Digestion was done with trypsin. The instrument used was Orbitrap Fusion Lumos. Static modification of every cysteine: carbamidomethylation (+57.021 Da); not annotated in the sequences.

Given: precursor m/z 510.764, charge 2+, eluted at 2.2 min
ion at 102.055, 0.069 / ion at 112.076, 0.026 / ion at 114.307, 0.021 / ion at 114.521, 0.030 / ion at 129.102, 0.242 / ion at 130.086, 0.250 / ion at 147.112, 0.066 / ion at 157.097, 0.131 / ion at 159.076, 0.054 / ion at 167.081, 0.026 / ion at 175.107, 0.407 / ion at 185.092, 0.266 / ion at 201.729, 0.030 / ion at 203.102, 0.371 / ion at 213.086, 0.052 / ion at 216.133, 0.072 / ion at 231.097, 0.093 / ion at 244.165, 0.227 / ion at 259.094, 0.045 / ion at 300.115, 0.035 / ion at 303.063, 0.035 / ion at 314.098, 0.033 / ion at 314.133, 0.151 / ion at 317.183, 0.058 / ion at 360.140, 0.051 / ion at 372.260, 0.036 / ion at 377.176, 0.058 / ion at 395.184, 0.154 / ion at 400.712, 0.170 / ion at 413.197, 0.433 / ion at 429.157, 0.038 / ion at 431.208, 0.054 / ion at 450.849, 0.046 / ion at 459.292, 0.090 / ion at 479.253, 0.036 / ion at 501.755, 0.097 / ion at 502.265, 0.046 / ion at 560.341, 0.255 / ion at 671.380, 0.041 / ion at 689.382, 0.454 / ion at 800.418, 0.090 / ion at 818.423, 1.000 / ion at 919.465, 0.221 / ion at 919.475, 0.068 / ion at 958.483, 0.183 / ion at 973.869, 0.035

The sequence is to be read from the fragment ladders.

Precursor at m/z 510.764 and 2+, hence neutral mass 1019.513 Da.

y series | from C-terminus | start H2O + H+ (19.018):
y1 147.112: +128.094 = K
y2 244.165: +97.053 = P
y3 372.260: +128.095 = K
y4 459.292: +87.032 = S
y5 560.341: +101.049 = T
y6 689.382: +129.041 = E
y7 818.423: +129.041 = E
y8 919.475: +101.052 = T
From the final y ion to the whole peptide (MH+): 101.05 = T

Match = TTEETSKPK, mass (calc.) = 1019.514 Da.

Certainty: 99%
Peak annotations: imm(E) (102.055) | y(1)-H2O (129.102) | y(1)-NH3 (130.086) | y(1) (147.112) | a(2) (175.107) | b(2)-H2O (185.092) | b(2) (203.102) | TE-H2O internal (213.086) | SK internal (216.133) | TE internal (231.097) | y(2) (244.165) | EE internal (259.094) | b(3)-H2O (314.133) | TSK internal (317.183) | TEE internal (360.140) | y(3) (372.260) | y(7)-H2O 2+ (400.712) | y(4) (459.292) | parent-H2O 2+ (501.755) | y(5) (560.341) | y(6) (689.382) | y(7)-H2O (800.418) | y(7) (818.423) | y(8) (919.475)